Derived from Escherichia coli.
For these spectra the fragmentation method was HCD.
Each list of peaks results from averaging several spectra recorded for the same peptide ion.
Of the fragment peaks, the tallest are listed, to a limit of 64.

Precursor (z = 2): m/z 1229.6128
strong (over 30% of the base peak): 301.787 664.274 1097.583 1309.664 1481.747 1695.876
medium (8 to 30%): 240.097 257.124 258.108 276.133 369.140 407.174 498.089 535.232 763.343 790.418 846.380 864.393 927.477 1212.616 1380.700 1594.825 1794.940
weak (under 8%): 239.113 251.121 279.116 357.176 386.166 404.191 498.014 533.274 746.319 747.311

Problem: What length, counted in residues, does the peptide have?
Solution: Peptide length = 22 residues.

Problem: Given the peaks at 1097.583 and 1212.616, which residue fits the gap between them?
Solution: The residue matching the gap of 115.033 is asparagine (N) with deamidation, residue mass 115.027.

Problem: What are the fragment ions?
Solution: 239.11 internal HT, 240.10 internal QE-18, 251.12 a2, 257.12 internal QQ, 258.11 internal QE, 276.13 y2-18, 279.12 b2, 357.18 internal QEV, 386.17 internal QQE, 404.19 internal FQQ, 407.17 b3, 533.27 y5, 535.23 b4, 664.27 b5, 746.32 b6-17, 763.34 b6, 790.42 y7, 846.38 b7-18, 864.39 b7, 927.48 y8, 1097.58 y10, 1212.62 y11, 1309.66 y12, 1380.70 y13, 1481.75 y14, 1594.83 y15, 1695.88 y16, 1794.94 y17

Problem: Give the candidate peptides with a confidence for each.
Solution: MFQQEVTITAPN(deam)GLHTRPAAQF (confident)